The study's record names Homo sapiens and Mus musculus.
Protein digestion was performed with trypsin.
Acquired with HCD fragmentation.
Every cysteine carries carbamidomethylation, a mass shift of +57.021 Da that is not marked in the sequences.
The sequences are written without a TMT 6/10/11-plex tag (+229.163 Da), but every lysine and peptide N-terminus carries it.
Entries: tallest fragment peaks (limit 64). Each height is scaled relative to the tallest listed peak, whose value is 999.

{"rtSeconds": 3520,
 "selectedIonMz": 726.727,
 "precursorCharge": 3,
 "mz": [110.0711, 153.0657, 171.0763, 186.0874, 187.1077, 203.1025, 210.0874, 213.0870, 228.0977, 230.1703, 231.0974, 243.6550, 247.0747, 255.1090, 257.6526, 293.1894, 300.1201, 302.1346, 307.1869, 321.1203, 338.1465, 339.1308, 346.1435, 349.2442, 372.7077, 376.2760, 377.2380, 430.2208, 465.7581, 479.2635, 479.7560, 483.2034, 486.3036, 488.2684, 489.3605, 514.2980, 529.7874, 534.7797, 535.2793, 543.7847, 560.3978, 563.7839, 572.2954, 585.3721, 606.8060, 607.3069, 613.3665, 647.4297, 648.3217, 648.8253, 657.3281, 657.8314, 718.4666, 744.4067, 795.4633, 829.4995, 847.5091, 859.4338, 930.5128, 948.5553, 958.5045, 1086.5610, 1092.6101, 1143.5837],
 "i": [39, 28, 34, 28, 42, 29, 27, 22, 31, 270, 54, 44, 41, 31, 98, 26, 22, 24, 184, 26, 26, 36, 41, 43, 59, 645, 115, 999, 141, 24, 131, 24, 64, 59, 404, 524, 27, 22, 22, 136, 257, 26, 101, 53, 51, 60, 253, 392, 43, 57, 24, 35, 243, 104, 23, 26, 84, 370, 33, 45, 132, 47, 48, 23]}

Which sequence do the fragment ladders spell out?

At charge 3+, a precursor m/z of 726.727 gives a neutral mass of 2177.159 Da.

In the y series, reading runs from the C-terminus and begins at water plus a proton (19.018):
y1 376.2760: +357.2582 = K(+229.16)
y2 489.3605: +113.0845 = L/I
y3 560.3978: +71.0373 = A
y4 647.4297: +87.0319 = S
y5 718.4666: +71.0369 = A
y6 847.5091: +129.0425 = E
y7 948.5553: +101.0462 = T
y9 1092.6101: +144.0548 = a gap that could be G + S
Step from the final y ion to the whole peptide (MH+): 1085.56 = residues not identified by this step

b-ion series, N-terminus onward, starting at 1.007 (a proton):
b1 377.2380: +376.2307 = F with the terminal +229.16
b2 514.2980: +137.0600 = H
b3 613.3665: +99.0685 = V
b4 744.4067: +131.0402 = M
b5 859.4338: +115.0271 = D
b6 958.5045: +99.0707 = V
b7 1086.5610: +128.0565 = Q
b8 1143.5837: +57.0227 = G

Between the cleavages of b 1143.5837 and y 948.5553, by the precursor mass: 87.03 = S

For the matched peptide, FHVMDVQGSTEASAIK, the calculated mass is 2177.156 Da. The mass differences alone cannot distinguish L from I.

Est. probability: 0.99
What each peak is: y1 at 376.2760; y2 at 489.3605; y3 at 560.3978; y4 at 647.4297; y5 at 718.4666; y6 at 847.5091; y7 at 948.5553; y9 at 1092.6101; b1 at 377.2380; b2 at 514.2980; b2 2+ at 257.6526; b3 at 613.3665; b3 2+ at 307.1869; b4 at 744.4067; b4 2+ at 372.7077; b5 at 859.4338; b5 2+ at 430.2208; b6 at 958.5045; b6 2+ at 479.7560; b7 at 1086.5610; b7 2+ at 543.7847; b8 at 1143.5837; b8 2+ at 572.2954; y6-H2O at 829.4995; b7-H2O 2+ at 534.7797; b8-NH3 2+ at 563.7839; b9-H2O 2+ at 606.8060; b10-H2O 2+ at 657.3281; a1 at 349.2442; a2 at 486.3036; a3 at 585.3721; a6 at 930.5128; QG internal at 186.0874; TE-CO internal at 203.1025; TE-H2O internal at 213.0870; TE internal at 231.0974; MD internal at 247.0747; TEA internal at 302.1346; VMD internal at 346.1435; HVMD internal at 483.2034; imm. H at 110.0711; cleaved tag at 230.1703; b7-H2O 2+ isotope at 535.2793; b9-H2O 2+ isotope at 607.3069; b10-H2O 2+ isotope at 657.8314